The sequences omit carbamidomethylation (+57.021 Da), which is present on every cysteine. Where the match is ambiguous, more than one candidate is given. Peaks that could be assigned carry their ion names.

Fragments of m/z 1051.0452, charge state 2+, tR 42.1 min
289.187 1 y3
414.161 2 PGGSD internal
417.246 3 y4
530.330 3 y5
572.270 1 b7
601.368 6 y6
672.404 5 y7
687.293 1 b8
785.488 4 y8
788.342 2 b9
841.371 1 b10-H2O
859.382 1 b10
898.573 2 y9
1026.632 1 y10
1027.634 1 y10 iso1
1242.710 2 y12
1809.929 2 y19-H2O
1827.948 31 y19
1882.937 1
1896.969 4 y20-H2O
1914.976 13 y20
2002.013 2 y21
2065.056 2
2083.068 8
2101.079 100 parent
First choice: VSSPGGSDTASEQILAALQAAK
Reliability: confident
Precursor error: +2.8 ppm
Backbone bonds with an ion: 15 of 21
Protein's organism: Caulobacter vibrioides
Precursor neutral mass: 2100.076 Da
Order taken from the database: P4-S7, S11-E12, A20-K22

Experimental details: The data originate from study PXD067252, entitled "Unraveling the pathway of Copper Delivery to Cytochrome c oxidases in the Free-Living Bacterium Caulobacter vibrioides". Sample source (organism): Caulobacter vibrioides NA1000. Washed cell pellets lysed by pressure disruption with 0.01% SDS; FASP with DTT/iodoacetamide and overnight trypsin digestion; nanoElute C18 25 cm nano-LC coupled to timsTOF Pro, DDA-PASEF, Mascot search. Recorded for this sample: strain: NA1000; material: whole cells. Peptides were generated by digestion with trypsin. Acquisition was done on timsTOF Pro.